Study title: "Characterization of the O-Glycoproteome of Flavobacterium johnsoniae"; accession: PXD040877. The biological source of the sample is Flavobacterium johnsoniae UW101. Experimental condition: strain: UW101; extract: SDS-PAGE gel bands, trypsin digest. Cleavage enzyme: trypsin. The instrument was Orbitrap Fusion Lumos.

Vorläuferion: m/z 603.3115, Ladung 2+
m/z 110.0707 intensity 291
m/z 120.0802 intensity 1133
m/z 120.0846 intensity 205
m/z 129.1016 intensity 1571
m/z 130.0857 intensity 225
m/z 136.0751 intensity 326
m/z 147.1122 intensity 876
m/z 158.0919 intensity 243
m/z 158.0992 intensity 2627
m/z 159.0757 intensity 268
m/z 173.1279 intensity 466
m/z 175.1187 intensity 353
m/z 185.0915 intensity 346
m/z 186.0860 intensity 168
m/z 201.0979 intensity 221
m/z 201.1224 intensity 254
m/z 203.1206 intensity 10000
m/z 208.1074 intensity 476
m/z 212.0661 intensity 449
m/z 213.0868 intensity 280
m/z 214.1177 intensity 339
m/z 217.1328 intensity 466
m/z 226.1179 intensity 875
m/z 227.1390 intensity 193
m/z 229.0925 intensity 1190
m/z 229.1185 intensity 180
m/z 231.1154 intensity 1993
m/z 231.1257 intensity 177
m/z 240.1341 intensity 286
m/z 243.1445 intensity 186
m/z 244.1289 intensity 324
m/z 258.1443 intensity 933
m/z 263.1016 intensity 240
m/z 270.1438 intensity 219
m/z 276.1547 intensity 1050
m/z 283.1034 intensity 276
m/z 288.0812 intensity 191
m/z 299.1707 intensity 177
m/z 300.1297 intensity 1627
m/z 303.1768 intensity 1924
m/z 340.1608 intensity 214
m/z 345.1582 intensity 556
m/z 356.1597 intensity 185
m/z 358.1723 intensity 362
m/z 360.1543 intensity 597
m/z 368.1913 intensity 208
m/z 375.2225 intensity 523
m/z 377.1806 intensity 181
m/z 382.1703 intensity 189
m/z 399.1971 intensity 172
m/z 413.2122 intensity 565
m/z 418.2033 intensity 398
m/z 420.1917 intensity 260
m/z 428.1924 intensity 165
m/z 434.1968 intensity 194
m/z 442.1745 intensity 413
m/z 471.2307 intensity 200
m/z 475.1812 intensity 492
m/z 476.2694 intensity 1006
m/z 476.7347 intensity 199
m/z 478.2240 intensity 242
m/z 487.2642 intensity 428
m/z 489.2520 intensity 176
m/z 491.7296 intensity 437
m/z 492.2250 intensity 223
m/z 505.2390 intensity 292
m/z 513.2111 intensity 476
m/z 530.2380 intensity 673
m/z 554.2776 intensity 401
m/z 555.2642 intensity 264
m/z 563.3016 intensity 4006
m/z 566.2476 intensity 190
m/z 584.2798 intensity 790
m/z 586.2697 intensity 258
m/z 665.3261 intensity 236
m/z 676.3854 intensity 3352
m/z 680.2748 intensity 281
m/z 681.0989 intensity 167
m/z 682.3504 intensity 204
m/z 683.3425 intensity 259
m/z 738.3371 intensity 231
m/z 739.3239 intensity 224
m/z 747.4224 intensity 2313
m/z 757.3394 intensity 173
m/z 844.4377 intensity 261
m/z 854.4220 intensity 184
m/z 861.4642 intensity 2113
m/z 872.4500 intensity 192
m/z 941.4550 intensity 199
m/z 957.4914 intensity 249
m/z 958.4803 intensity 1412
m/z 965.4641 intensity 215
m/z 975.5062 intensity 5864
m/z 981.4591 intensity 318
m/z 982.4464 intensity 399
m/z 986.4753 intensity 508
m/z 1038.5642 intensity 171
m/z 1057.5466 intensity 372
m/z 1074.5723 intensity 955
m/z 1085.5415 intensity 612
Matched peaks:
y1 147.1122
y2 276.1547
y3 375.2225
y4 476.2694
y5 563.3016
y6 676.3854
y7 747.4224
y8 861.4642
y9 975.5062
y10 1074.5723
b2 231.1154
b3 345.1582
b5 530.2380
y1-H2O 129.1016
y1-NH3 130.0857
y2-H2O 258.1443
y8-NH3 844.4377
y9-H2O 957.4914
y9-NH3 958.4803
y10-NH3 1057.5466
b4-NH3 442.1745
b5-NH3 513.2111
a2 203.1206
int. NA-CO 158.0919
int. IS-CO 173.1279
int. NA 186.0860
int. NN-CO 201.0979
int. IS 201.1224
int. VN 214.1177
int. NN 229.0925
int. VE 229.1185
int. NAI 299.1707
int. NNA 300.1297
int. VNNA 399.1971
int. NNAI 413.2122
Interpretation: MVNNAISTVEK, probability 99%
Modified residues: none; Chemical formula: C50H88N14O18S; Precursor mass error: -3.1 ppm; Share of listed intensity explained: 66%; Backbone bonds with an ion: 10 of 10; Protein: Heavy metal efflux pump, CzcA family (Fjoh_4462, A5FBE9); Position in protein: 334-344; Taxon: Flavobacterium johnsoniae; Neutral mass: 1204.608 Da; Order taken from the database: none